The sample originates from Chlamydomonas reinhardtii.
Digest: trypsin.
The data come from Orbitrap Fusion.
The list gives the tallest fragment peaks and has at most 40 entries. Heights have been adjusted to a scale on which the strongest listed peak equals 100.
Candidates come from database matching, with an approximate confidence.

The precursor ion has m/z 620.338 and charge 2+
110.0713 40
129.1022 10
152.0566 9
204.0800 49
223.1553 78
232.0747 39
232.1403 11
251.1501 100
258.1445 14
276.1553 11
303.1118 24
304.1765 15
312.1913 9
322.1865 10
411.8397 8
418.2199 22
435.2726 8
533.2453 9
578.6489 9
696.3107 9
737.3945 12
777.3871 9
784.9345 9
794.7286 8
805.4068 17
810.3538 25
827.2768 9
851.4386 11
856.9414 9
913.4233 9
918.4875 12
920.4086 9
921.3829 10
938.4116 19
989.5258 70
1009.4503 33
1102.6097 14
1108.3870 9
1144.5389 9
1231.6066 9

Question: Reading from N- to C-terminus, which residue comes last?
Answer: It is lysine (K).

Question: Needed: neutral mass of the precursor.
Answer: 1238.661 Da, from (m/z − 1.00728) × 2.

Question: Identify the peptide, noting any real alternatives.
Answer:
1. HLALSTNNIEK (very strong)

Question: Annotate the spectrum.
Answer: 251.1501 -> b2, 223.1553 -> a2, 989.5258 -> y9, 110.0713 -> Imm-H, 805.4068 -> y7, 304.1765 -> b3-H2O, 258.1445 -> y2-H2O, 1102.6097 -> y10, 918.4875 -> y8, 737.3945 -> b7, 851.4386 -> b8, 276.1553 -> y2, 129.1022 -> y1-H2O, 322.1865 -> b3, 435.2726 -> b4

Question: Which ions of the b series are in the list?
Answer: b2, b3, b4, b7 and b8.

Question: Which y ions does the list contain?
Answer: y2, y7, y8, y9 and y10.

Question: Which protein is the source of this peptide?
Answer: Dynein axonemal light chain 1 (LC1, Q9XHH2), residues 52 to 62.

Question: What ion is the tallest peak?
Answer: The peak at m/z 251.1501 belongs to b2, i.e. the first 2 residues (HL), charge 1+.